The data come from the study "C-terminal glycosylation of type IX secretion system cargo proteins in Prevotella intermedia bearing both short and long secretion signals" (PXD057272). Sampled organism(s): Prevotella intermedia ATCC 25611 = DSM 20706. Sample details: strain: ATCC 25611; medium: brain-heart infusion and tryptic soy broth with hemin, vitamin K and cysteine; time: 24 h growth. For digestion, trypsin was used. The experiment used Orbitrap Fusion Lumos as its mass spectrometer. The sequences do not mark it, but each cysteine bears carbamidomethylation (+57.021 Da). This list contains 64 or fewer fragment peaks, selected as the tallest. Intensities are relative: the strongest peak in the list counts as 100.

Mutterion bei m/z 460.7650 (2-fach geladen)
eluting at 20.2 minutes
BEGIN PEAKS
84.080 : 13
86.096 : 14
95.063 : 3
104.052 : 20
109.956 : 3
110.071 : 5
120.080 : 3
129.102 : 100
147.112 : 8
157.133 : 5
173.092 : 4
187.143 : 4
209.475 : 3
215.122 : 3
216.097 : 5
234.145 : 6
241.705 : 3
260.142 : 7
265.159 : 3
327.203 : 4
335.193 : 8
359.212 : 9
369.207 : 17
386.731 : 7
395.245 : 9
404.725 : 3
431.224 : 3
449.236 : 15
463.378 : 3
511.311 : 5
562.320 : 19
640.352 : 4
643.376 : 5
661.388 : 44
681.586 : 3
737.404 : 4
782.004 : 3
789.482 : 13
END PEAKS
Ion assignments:
- y1, 147.112
- y2, 234.145
- y3, 335.193
- y4, 449.236
- y5, 562.320
- y6, 661.388
- y7, 789.482
- y7 2+, 395.245
- b2, 260.142
- b3, 359.212
- y1-H2O, 129.102
- y4-H2O, 431.224
- y6-H2O, 643.376
- y7-NH3 2+, 386.731
- internal NT, 216.097
- internal VIN, 327.203
- immonium K-NH3, 84.080
- immonium L/I, 86.096
- immonium M, 104.052
Call: MKVINTSK (99%)
Modified residues: none
Chemical formula: C39H73N11O12S
Precursor mass error: -0.7 ppm
Share of listed intensity explained: 80%
Cleavages seen: 7 of 7